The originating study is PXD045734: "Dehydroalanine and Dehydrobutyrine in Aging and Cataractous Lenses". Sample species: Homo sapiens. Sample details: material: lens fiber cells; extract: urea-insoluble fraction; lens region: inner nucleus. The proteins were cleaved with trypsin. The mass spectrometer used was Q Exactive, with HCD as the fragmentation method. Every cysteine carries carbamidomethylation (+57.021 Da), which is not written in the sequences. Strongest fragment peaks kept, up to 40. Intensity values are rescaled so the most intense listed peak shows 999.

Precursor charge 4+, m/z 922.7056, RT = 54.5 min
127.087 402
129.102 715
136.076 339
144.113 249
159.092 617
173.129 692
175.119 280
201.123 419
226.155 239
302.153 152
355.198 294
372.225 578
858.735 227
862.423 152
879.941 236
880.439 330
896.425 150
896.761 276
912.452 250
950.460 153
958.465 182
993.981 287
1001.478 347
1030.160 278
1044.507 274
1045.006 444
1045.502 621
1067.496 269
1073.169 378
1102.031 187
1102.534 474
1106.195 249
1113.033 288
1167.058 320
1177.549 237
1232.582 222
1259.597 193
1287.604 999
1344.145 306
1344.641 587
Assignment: SLK[Carbamyl]VESGAWIGYEHTSFCGQQFILERGEYPR
Reliability: tentative
Other contenders: -
Labelled peaks: 1287.604: y21++; 173.129: a2+; 1045.502: y17++ iso2; 159.092: immonium W; 1344.641: y22++ iso1; 372.225: b3+; 1045.006: y17++ iso1; 201.123: b2+; 1073.169: y27+++; 136.076: immonium Y; 1344.145: y22++; 355.198: b3-NH3+; 1113.033: y18++; 993.981: y16++; 175.119: y1+; 1030.160: y26+++; 896.761: y22+++ iso1; 1044.507: y17++; 1106.195: y28+++; 1177.549: y19++; 858.735: y21+++; 958.465: y23+++; 950.460: y15++; 302.153: y5-H2O++; 896.425: y22+++